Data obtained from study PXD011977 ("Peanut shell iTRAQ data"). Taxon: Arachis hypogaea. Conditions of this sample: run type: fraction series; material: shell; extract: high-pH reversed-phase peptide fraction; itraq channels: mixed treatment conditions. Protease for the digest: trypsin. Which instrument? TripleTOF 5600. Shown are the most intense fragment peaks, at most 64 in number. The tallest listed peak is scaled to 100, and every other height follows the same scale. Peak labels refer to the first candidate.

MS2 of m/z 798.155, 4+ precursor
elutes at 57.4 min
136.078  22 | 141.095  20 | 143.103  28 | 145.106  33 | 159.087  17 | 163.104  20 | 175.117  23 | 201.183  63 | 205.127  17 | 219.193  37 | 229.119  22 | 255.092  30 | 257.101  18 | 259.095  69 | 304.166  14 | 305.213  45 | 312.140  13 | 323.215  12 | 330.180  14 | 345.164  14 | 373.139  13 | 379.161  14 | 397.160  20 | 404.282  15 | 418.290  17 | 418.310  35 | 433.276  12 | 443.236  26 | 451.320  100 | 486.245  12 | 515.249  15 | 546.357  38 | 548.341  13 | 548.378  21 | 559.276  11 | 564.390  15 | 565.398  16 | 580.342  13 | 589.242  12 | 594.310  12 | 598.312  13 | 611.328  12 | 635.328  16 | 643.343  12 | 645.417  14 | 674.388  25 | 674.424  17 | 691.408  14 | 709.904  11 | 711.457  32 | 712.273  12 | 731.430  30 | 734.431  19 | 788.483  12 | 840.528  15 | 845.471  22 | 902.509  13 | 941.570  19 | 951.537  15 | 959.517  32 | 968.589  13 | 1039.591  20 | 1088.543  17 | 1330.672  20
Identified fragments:
451.320: y1
564.390: y2
711.457: y3
840.528: y4
968.589: y5
1039.591: y6
418.290: b1
546.357: b2
674.424: b3
731.430: b4
788.483: b5
845.471: b6
902.509: b7
959.517: b8
1088.543: b9
1330.672: b12
951.537: y5-17
305.213: intact tag
Matches:
  (+304.21)-LQQGGGGGEQGGFLGM(+15.99)VGSLAQEFLK(+304.21) | 0.99
Modifications: an iTRAQ 8-plex tag on the N-terminus, oxidation on M16 and an iTRAQ 8-plex tag on K26
From protein: Peptidase C14 caspase domain-containing protein (Ahy_B01g056446, A0A445AYU9)
Protein positions: 278-303
Taxon: Arachis hypogaea
Precursor neutral mass: 3188.591 Da